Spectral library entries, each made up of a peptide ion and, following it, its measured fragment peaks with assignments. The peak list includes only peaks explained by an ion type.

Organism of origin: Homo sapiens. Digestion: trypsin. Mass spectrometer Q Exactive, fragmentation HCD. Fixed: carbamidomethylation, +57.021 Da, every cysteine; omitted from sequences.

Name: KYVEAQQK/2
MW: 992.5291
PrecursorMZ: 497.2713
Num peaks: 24
129.102 98 y1-H2O
130.086 1 y1-NH3
136.076 10 Y immonium
147.112 3 y1
229.118 1 internal VE
235.144 5 internal YV-CO
263.139 4 internal YV
264.170 3 a2
274.154 8 b2-H2O
275.139 9 b2-NH3
292.165 10 b2
300.155 3 internal VEA
373.223 8 b3-H2O
386.204 2 y3-NH3
391.233 7 b3
403.230 4 y3
463.220 3 internal YVEA
474.267 27 y4
488.267 1 parent-H2O 2+
488.758 13 parent-NH3 2+
585.299 6 y5-H2O
603.309 43 y5
702.376 100 y6
865.440 97 y7
Certainty: near certain